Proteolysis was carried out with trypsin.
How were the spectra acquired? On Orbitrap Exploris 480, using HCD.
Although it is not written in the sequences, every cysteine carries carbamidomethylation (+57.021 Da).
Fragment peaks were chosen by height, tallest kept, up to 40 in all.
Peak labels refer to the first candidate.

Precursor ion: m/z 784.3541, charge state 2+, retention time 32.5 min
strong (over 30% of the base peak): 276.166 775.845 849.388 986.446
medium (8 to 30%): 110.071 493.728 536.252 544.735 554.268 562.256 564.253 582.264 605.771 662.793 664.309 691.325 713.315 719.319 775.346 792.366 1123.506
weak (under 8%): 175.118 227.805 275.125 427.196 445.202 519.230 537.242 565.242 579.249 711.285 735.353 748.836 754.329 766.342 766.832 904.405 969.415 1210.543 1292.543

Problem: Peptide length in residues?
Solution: Residue count: 16.

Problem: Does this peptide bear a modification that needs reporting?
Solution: No, none to report.

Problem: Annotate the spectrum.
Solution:
175.118  y1+ +R
276.166  y2+ +T
536.252  y4+ +ME
664.309  y6+ +GA
735.353  y7+ +A
792.366  y8+ +G
849.388  y9+ +G
986.446  y10+ +H
493.728  y10++
1123.506  y11+ +H
562.256  y11++
1210.543  y12+ +S
605.771  y12++
662.793  y13++ +N
713.315  y14++ +T
748.836  y15++ +A
445.202  b5+
582.264  b6+ +H
719.319  b7+ +H
904.405  b10+ +GGA
1292.543  b14+
519.230  y4-NH3+
969.415  y10-NH3+
427.196  b5-H2O+
564.253  b6-H2O+
565.242  b6-NH3+
554.268  a6+
691.325  a7+
775.346  prec-H2O++
775.845  prec-NH3++
275.125  internal-HH
110.071  Imm-H

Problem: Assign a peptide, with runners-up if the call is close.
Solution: AATNSHHGGAGAMETR
Confidence: confident

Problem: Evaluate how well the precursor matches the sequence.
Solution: The expected m/z is 784.3551, making the error -1.3 ppm.